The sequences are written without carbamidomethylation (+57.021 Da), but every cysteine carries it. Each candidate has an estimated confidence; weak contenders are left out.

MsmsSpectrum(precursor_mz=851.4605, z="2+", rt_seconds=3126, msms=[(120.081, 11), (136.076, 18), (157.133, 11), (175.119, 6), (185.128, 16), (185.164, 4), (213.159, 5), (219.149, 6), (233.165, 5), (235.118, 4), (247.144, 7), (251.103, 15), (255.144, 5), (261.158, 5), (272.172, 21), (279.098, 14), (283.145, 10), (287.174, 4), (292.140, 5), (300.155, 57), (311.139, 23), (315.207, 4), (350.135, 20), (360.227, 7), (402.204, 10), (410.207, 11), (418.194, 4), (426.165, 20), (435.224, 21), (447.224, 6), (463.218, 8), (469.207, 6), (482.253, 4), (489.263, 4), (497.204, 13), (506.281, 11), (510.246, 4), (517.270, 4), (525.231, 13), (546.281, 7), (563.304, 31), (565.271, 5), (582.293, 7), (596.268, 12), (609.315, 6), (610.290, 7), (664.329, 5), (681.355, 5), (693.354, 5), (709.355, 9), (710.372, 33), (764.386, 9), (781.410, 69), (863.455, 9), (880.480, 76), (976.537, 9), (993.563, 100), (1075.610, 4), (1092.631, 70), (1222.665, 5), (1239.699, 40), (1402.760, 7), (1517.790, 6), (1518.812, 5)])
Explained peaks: 175.119 is y1 +R; 272.172 is y2 +P; 506.281 is y4 +PH; 563.304 is y5 +G; 710.372 is y6 +F; 781.410 is y7 +A; 880.480 is y8 +V; 993.563 is y9 +L; 1092.631 is y10 +V; 1239.699 is y11 +F; 1402.760 is y12 +Y; 1517.790 is y13 +D; 185.128 is b2 +LA; 300.155 is b3 +D; 463.218 is b4 +Y; 610.290 is b5 +F; 709.355 is b6 +V; 255.144 is y2-NH3; 546.281 is y5-NH3; 764.386 is y7-NH3; 863.455 is y8-NH3; 976.537 is y9-NH3; 1075.610 is y10-NH3; 1222.665 is y11-NH3; 157.133 is a2; 435.224 is a4; 582.293 is a5; 681.355 is a6; 185.164 is int(VL-CO); 213.159 is int(VL); 219.149 is int(FV-CO); 235.118 is int(PH); 247.144 is int(FV); 251.103 is int(DY-CO); 279.098 is int(DY); 283.145 is int(YF-CO); 292.140 is int(GPH); 311.139 is int(YF); 350.135 is int(ADY); 360.227 is int(FVL); 410.207 is int(YFV); 426.165 is int(DYF); 497.204 is int(ADYF); 525.231 is int(DYFV); 120.081 is imm(F); 136.076 is imm(Y)
Candidates, best first:
1) LADYFVLVAFGPHPR (secure, 99%)
Elemental formula: C83H120N20O19 | Monoisotopic mass: 1700.9039 Da | Cleavages seen: 12 of 14

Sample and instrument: Experimental condition: run type: standard. The fragments were produced by HCD. These are synthetic peptides, not a digest.